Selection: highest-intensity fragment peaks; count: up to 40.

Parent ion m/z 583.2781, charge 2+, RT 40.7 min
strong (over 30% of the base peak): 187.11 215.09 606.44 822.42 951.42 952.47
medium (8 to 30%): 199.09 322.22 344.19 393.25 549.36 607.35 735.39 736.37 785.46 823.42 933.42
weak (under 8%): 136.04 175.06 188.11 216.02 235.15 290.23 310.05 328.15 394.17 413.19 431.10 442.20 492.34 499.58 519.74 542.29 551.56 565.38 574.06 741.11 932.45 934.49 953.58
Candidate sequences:
* DVESEGGVAFR (almost certain)
Modified residues: none
Formula: C49H76N14O19
Theoretical neutral mass: 1164.5411 Da
Mass error: +0.5 ppm
Share of listed intensity explained: 84%
Cleavages seen: 9 of 10
Order not shown by the fragments: D1-V2
Labelled peaks: 175.06 y1, 322.22 y2, 393.25 y3, 492.34 y4, 549.36 y5, 606.44 y6, 735.39 y7, 822.42 y8, 951.42 y9, 215.09 b2, 344.19 b3, 431.10 b4, 933.42 y9-H2O, 413.19 b4-H2O, 542.29 b5-H2O, 187.11 a2, 394.17 y3 13C, 607.35 y6 13C, 736.37 y7 13C, 823.42 y8 13C, 952.47 y9 13C

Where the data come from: The digest was prepared with trypsin. Fragment spectra were generated by HCD and measured on Orbitrap Fusion. Fragment m/z values are accurate only to about 0.5.